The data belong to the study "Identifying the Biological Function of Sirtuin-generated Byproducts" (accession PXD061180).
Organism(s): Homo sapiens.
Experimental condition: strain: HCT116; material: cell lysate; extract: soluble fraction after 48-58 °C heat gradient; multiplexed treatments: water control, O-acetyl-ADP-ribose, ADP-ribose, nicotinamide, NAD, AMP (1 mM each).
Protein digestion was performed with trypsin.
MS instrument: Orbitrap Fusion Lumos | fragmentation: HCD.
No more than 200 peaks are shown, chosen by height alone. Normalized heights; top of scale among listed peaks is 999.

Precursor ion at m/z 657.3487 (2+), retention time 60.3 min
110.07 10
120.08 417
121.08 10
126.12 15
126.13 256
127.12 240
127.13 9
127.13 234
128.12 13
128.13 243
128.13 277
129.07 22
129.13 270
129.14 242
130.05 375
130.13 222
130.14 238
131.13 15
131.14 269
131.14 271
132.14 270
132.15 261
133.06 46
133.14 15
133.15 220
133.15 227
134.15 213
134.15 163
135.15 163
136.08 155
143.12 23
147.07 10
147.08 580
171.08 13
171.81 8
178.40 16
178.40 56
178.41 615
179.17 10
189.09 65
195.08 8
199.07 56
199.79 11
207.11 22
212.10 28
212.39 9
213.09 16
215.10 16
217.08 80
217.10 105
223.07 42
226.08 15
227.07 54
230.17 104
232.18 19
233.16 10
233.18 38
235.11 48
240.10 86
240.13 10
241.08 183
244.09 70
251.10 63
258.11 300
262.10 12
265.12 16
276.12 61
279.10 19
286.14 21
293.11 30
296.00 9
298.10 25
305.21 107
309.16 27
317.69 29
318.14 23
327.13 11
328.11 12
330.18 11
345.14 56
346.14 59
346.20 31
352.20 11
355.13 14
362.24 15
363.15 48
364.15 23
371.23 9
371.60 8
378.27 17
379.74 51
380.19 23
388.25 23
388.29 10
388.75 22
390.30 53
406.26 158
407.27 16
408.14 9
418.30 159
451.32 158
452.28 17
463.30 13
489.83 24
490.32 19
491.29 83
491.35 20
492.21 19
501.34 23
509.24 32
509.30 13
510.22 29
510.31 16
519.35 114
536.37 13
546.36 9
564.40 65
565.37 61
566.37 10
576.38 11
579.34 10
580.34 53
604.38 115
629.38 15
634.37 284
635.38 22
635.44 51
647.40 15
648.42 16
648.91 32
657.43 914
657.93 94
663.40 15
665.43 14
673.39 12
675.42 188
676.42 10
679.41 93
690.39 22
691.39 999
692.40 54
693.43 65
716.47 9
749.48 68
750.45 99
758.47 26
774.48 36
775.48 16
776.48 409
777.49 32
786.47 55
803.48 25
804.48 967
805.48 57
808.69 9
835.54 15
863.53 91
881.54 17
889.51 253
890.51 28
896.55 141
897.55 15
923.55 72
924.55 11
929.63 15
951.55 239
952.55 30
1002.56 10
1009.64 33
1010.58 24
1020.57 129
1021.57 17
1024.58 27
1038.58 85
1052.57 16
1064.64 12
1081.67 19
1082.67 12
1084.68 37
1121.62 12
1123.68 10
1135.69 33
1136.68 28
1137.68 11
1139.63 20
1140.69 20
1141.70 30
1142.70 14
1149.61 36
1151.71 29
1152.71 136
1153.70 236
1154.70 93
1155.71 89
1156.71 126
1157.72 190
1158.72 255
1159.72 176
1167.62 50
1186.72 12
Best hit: [+304.2071]-TLDGIFSEQ [0.99]
Molecular formula: C52[13C]7H93N11[15N]2O20
Calculated mass: 1312.6835 Da
Mass error: -0.5 ppm
Explained intensity: 58%
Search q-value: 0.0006
Protein match: Protein RCC2 (RCC2, Q9P258)
Taxon: Homo sapiens
Termini: one end was not made by the enzyme
Order not fixed by the main ion series: none
Identified fragments: 147.08 -> y1; 276.12 -> y2; 363.15 -> y3; 510.22 -> y4; 406.26 -> b1; 519.35 -> b2; 634.37 -> b3; 691.39 -> b4; 804.48 -> b5; 951.55 -> b6; 1038.58 -> b7; 1167.62 -> b8; 129.07 -> y1-H2O; 258.11 -> y2-H2O; 345.14 -> y3-H2O; 492.21 -> y4-H2O; 501.34 -> b2-H2O; 673.39 -> b4-H2O; 786.47 -> b5-H2O; 1020.57 -> b7-H2O; 1149.61 -> b8-H2O; 378.27 -> a1; 491.35 -> a2; 663.40 -> a4; 776.48 -> a5; 923.55 -> a6; 1010.58 -> a7; 1139.63 -> a8; 189.09 -> int(SE-CO); 199.07 -> int(SE-H2O); 207.11 -> int(FS-CO); 217.08 -> int(SE); 217.10 -> int(FS-H2O); 235.11 -> int(FS); 286.14 -> int(LDG); 346.14 -> int(FSE-H2O); 364.15 -> int(FSE); 120.08 -> imm. F; 305.21 -> cleaved tag; 126.12 -> reporter ion; 126.13 -> reporter ion; 127.12 -> reporter ion; 127.13 -> reporter ion; 127.13 -> reporter ion; 128.12 -> reporter ion; 128.13 -> reporter ion; 128.13 -> reporter ion; 129.13 -> reporter ion; 129.14 -> reporter ion; 130.13 -> reporter ion; 130.14 -> reporter ion; 131.13 -> reporter ion; 131.14 -> reporter ion; 131.14 -> reporter ion; 132.14 -> reporter ion; 132.15 -> reporter ion; 133.14 -> reporter ion; 133.15 -> reporter ion; 133.15 -> reporter ion; 134.15 -> reporter ion; 134.15 -> reporter ion; 135.15 -> reporter ion; 121.08 -> imm. F 13C; 407.27 -> b1 13C; 635.38 -> b3 13C; 692.40 -> b4 13C; 777.49 -> a5 13C; 805.48 -> b5 13C; 924.55 -> a6 13C; 952.55 -> b6 13C; 1021.57 -> b7-H2O 13C